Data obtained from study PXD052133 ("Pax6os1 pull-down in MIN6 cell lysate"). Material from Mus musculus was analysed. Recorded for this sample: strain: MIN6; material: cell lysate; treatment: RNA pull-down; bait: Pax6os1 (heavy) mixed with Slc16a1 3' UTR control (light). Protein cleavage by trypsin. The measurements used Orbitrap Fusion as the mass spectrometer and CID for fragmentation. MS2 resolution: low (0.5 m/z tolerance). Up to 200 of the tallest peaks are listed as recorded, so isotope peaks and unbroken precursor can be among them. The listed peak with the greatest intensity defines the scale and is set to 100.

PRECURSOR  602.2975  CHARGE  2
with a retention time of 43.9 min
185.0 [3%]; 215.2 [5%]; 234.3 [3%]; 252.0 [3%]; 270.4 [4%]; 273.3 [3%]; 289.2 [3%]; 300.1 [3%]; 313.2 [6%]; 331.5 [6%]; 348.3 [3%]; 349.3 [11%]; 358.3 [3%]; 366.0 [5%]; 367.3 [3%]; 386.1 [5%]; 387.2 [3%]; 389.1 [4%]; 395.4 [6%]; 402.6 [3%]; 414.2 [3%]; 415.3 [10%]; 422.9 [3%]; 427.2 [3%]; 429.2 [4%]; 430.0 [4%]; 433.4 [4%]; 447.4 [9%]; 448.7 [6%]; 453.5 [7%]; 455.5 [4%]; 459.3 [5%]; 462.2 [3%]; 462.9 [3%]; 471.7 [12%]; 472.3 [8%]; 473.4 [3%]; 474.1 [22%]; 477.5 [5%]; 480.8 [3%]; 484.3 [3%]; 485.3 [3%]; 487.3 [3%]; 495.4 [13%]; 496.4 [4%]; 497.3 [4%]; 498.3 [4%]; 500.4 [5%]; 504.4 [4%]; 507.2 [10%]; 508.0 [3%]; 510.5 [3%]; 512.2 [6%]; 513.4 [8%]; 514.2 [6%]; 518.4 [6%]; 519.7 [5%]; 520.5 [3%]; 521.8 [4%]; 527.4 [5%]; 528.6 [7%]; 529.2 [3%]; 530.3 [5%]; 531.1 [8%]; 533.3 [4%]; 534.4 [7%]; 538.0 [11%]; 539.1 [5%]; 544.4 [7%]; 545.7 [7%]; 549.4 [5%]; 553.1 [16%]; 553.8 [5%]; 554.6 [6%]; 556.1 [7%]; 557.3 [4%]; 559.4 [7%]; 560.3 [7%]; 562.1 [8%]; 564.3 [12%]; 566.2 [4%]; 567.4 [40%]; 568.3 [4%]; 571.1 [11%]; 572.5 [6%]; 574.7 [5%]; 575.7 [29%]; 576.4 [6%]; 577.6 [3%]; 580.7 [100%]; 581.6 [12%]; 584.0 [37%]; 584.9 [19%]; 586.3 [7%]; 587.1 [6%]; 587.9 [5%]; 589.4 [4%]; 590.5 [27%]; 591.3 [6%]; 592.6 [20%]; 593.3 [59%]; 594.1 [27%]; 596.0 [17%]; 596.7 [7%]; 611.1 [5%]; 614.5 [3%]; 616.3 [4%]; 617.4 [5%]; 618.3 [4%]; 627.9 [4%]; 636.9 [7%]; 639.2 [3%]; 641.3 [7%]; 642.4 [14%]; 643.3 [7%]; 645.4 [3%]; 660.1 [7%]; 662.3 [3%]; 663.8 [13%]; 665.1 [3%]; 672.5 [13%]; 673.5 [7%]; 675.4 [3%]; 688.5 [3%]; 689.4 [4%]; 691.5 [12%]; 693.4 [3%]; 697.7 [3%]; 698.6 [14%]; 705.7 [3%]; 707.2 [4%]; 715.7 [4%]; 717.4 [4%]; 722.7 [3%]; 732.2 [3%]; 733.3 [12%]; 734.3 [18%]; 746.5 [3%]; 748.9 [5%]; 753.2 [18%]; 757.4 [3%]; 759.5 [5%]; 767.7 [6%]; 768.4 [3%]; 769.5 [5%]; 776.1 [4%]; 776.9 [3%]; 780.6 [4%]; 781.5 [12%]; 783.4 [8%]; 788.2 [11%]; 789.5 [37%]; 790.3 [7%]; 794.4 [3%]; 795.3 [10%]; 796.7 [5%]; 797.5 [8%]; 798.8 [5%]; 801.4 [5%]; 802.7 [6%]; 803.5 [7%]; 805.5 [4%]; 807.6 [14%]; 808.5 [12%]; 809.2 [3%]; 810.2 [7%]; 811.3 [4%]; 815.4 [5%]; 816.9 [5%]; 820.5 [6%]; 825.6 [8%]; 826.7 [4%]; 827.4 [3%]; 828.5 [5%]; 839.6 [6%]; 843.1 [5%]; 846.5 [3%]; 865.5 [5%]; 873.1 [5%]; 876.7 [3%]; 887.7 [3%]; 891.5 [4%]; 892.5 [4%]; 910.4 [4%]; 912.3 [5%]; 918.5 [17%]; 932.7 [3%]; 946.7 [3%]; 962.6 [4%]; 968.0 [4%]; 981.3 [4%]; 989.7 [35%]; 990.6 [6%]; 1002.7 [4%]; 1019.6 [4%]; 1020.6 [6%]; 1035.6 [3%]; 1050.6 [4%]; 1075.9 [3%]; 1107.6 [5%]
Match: LTAEFEEAQR(+10.01)
Estimated probability: 0.99
Molecular formula: C45[13C]6H80N10[15N]4O19
Share of listed intensity explained: 16%
Backbone bonds with an ion: 8 of 9
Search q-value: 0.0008
Protein: Ribosome-binding protein 1 (Rrbp1, Q99PL5)
Residues: 1506-1515
Protein's organism: Mus musculus
Observed mass: 1202.580 Da
Order not fixed by the main ion series: L1-T2
Ion assignments: {"313.2": "y2", "513.4": "y4", "642.4": "y5", "789.5": "y6", "918.5": "y7", "989.7": "y8", "215.2": "b2", "415.3": "b4", "691.5": "b6", "820.5": "b7", "891.5": "b8", "1019.6": "b9", "495.4": "y4-18 or y8^2", "593.3": "prec-18^2", "643.3": "y5 isotope", "790.3": "y6 isotope", "990.6": "y8 isotope"}